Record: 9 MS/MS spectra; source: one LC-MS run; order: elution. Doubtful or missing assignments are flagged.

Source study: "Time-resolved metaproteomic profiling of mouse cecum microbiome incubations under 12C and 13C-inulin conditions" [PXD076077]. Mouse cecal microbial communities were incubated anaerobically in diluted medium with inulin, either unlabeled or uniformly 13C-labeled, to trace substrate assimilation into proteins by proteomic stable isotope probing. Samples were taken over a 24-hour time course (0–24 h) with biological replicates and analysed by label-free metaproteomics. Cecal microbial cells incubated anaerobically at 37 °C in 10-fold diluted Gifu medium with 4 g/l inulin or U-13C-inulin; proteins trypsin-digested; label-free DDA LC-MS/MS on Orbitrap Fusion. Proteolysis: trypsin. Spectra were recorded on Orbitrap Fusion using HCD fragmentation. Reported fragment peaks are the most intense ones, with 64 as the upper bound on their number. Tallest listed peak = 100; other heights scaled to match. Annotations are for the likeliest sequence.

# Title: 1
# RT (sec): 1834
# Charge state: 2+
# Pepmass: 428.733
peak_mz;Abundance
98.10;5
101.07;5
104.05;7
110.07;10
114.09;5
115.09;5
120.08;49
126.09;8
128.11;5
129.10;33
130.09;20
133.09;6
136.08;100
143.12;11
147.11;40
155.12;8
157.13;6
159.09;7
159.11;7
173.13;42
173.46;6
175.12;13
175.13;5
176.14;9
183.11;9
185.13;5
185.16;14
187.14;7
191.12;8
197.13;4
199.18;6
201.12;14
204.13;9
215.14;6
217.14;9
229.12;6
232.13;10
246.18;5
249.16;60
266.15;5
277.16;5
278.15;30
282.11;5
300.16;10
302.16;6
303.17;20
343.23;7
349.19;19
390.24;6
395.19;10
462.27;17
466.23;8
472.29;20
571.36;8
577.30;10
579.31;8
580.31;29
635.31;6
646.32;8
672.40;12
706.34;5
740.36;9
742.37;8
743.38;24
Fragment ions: 147.11 y1, 462.27 y4, 577.30 y5, 740.36 y6, 277.16 b2, 129.10 y1-H2O, 130.09 y1-NH3, 249.16 a2, 104.05 imm M, 136.08 imm Y
Match: LYDMALK as its M+3 isotope
Probability correct: 0.70

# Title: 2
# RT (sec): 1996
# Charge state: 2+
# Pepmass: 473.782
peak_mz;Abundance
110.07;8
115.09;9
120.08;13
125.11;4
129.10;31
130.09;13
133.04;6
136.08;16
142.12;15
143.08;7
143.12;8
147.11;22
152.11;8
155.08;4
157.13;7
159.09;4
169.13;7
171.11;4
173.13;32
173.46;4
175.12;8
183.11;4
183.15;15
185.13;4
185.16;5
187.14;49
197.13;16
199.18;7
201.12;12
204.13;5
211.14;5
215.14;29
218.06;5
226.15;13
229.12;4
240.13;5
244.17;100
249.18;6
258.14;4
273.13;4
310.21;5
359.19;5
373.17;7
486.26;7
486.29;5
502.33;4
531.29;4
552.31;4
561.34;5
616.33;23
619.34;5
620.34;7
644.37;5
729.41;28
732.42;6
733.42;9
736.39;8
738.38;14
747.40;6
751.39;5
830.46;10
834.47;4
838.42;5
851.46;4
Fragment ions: 147.11 y1, 244.17 y2, 359.19 y3, 616.33 y6, 729.41 y7, 830.46 y8, 215.14 b2, 129.10 y1-H2O, 130.09 y1-NH3, 226.15 y2-H2O, 197.13 b2-H2O, 310.21 b3-H2O, 187.14 a2, 143.12 internal LG-CO, 171.11 internal LG, 173.13 internal SI-CO, 183.11 internal SI-H2O, 201.12 internal SI, 229.12 internal ID, 240.13 internal LGS-H2O, 258.14 internal LGS, 373.17 internal GSID
Match: LTLGSIDPK as its M+3 isotope
Probability correct: 0.99
Calculated monoisotopic mass: 942.5386 Da | Intensity explained: 60% | Order not shown by the fragments: G4-I6

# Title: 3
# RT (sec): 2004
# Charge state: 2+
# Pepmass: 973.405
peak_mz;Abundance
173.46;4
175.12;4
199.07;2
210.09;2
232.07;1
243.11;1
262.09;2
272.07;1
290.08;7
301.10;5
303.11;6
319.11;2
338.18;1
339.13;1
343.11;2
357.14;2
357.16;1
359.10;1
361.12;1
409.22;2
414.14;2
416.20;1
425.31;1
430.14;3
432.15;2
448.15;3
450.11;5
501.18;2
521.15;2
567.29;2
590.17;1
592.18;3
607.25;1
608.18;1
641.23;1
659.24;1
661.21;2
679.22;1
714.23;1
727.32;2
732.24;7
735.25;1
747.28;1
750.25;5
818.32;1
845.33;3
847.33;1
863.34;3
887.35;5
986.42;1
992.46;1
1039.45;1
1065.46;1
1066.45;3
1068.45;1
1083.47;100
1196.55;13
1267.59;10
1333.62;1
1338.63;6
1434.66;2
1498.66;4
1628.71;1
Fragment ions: 175.12 y1, 338.18 y2, 409.22 y3, 567.29 y5, 727.32 y6, 887.35 y7, 986.42 y8, 1083.47 y9, 1196.55 y10, 1267.59 y11, 262.09 b2, 679.22 b5, 750.25 b6, 863.34 b7, 1065.46 y9-H2O, 1066.45 y9-NH3, 661.21 b5-H2O, 732.24 b6-H2O, 845.33 b7-H2O, 272.07 internal C(+57.02)E-H2O, 290.08 internal C(+57.02)E, 301.10 internal C(+57.02)GT-H2O, 319.11 internal C(+57.02)GT, 357.16 internal PVC(+57.02), 450.11 internal C(+57.02)EC(+57.02)
Match: TC(+57.02)EC(+57.02)QAIPVC(+57.02)C(+57.02)GTAYR
Probability correct: 0.99
Calculated monoisotopic mass: 1944.7951 Da | Intensity explained: 72% | Order not shown by the fragments: T1-C2, E3-Q5, G12-T13

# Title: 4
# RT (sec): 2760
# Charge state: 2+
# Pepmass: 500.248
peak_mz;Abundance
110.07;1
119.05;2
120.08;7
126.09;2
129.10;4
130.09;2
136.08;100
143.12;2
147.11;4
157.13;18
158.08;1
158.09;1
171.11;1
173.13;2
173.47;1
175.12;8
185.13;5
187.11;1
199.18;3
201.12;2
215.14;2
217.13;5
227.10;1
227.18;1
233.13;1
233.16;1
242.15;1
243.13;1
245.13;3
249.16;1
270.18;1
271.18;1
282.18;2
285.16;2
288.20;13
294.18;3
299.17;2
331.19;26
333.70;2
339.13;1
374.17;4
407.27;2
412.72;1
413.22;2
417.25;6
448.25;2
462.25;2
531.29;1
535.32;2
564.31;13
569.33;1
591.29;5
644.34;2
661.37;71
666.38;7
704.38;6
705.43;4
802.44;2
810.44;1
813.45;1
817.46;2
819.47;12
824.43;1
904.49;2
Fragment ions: 175.12 y1, 288.20 y2, 417.25 y3, 564.31 y4, 661.37 y5, 331.19 y5++, 824.43 y6, 412.72 y6++, 158.09 y1-NH3, 271.18 y2-NH3, 644.34 y5-NH3, 215.14 internal EL-CO, 217.13 internal PF-CO, 243.13 internal EL, 245.13 internal PF, 374.17 internal PFE, 120.08 imm F, 136.08 imm Y, 413.22 y6++ isotope
Match: DGYPFELR as its M+3 isotope
Probability correct: 0.99
Calculated monoisotopic mass: 995.4712 Da | Intensity explained: 68% | Order not shown by the fragments: D1-G2

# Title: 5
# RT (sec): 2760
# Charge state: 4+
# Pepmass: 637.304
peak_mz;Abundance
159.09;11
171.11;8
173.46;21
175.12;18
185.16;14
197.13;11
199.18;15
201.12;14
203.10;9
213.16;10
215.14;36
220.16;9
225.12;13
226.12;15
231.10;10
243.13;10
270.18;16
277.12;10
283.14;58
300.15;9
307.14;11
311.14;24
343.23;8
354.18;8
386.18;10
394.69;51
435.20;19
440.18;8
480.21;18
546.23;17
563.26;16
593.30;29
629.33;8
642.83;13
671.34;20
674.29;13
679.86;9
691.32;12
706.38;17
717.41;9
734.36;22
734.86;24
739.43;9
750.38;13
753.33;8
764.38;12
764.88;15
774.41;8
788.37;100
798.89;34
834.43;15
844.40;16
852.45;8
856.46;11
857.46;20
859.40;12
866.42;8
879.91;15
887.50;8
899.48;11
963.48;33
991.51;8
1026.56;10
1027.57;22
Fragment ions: 307.14 y2, 435.20 y4, 563.26 y5, 691.32 y6, 788.37 y7, 394.69 y7++, 859.40 y8, 243.13 b2, 991.51 b9, 593.30 b11++, 642.83 b12++, 671.34 b13++, 764.38 b14++, 844.40 b15++, 879.91 b16++, 546.23 y5-NH3, 674.29 y6-NH3, 386.18 y7-NH3++, 225.12 b2-H2O, 215.14 a2, 343.23 a3, 201.12 internal IS, 226.12 internal PQ, 354.18 internal PQQ, 159.09 imm W, 764.88 b14++ isotope
Match: EIKDISGFTHGVGWC(+57.02)APQQGAC(+57.02)K
Probability correct: 0.90
Calculated monoisotopic mass: 2545.1842 Da | Intensity explained: 47% | Order not shown by the fragments: E1-I2, K3-T9, H10-G11, G20-A21, C22-K23

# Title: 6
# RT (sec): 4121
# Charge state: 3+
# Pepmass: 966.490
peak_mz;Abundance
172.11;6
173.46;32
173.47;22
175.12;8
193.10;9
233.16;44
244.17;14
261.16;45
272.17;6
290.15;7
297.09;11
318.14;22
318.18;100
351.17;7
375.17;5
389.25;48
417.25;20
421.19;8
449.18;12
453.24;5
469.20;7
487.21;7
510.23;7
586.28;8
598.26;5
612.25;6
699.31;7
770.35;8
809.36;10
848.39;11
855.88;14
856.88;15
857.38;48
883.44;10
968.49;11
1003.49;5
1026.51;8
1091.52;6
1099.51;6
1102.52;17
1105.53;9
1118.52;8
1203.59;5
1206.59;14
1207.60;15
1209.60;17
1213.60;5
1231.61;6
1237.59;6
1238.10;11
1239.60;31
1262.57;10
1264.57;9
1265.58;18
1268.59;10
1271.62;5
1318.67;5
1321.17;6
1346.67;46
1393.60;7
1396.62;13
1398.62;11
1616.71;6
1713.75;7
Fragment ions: 244.17 y2, 848.39 y9, 1105.53 y12, 968.49 b19++, 1318.67 y27-H2O++
Match: ELGIPADQDLAGHLFITSGLGGM(+15.99)SGAQPK as its M+1 isotope
Probability correct: 0.60

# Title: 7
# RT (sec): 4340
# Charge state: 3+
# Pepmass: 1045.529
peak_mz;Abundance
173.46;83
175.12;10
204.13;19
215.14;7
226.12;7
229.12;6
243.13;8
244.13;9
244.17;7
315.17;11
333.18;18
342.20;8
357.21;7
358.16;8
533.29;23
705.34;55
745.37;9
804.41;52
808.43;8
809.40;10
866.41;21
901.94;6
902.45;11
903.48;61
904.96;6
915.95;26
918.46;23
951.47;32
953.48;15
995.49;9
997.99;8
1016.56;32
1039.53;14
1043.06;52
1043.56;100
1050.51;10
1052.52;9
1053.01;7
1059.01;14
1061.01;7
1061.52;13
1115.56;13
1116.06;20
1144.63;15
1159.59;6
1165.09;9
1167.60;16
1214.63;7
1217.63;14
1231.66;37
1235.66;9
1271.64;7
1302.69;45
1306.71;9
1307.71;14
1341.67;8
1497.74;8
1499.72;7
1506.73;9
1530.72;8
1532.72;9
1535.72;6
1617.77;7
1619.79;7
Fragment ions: 204.13 y2, 333.18 y3, 533.29 y5, 705.34 y7, 804.41 y8, 903.48 y9, 1016.56 y10, 1144.63 y11, 1231.66 y12, 1302.69 y13, 1061.01 y20++, 244.13 b2, 357.21 b3, 1341.67 b11, 1617.77 b13, 809.40 b13++, 866.41 b14++, 915.95 b15++, 951.47 b16++, 1059.01 b18++, 1115.56 b19++, 1165.09 b20++, 1214.63 b21++, 315.17 y3-H2O, 226.12 b2-H2O, 1050.51 b18-NH3++, 215.14 internal IE-CO, 229.12 internal DL, 243.13 internal IE, 342.20 internal DLI, 1061.52 y20++ isotope, 1116.06 b19++ isotope
Match: KDLIEQEREEAFENVASQLVVGDTVEGK as its M+2 isotope
Probability correct: 0.99
Calculated monoisotopic mass: 3131.5623 Da | Intensity explained: 54% | Order not shown by the fragments: K1-D2, I4-R8, E9-A11, F12-E13, G22-D23, T24-V25, G27-K28

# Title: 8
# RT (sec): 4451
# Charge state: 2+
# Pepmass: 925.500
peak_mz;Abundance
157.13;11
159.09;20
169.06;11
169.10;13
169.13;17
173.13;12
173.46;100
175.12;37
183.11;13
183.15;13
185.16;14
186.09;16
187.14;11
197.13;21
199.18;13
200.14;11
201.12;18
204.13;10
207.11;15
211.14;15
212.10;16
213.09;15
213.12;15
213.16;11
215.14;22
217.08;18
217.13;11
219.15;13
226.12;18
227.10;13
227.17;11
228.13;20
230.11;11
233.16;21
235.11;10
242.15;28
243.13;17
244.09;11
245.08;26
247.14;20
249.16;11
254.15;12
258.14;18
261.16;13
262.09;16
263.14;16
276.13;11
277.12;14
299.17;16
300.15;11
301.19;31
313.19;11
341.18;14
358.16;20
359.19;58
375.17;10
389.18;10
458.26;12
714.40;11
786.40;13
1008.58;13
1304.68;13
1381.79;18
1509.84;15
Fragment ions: 359.19 y3, 458.26 y4, 1304.68 y12, 247.14 b2, 341.18 y3-H2O, 219.15 a2
Match: VFQGLSGLTNNLFVPDK as its M+1 isotope
Probability correct: 0.75

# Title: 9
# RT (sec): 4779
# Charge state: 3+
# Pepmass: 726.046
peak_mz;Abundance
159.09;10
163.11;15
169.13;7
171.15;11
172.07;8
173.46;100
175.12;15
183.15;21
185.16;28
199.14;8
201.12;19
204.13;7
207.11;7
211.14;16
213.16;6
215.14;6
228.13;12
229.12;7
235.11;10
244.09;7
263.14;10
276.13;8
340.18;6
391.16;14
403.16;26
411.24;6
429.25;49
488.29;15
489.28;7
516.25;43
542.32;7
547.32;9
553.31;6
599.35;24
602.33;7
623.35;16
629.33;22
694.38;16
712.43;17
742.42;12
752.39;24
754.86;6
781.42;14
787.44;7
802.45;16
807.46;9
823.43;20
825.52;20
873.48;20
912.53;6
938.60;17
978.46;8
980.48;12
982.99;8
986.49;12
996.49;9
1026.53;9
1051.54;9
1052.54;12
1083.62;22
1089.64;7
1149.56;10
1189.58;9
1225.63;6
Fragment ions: 488.29 y4, 602.33 y5, 802.45 y7, 873.48 y8, 1083.62 y10, 172.07 b2
Match: GNNIGMIFQDPLASLNPLMK as its M+3 isotope
Probability correct: 0.90
Calculated monoisotopic mass: 2172.1071 Da | Intensity explained: 9% | Order not shown by the fragments: G1-N2, N3-D10, P11-L12, S14-L15, P17-K20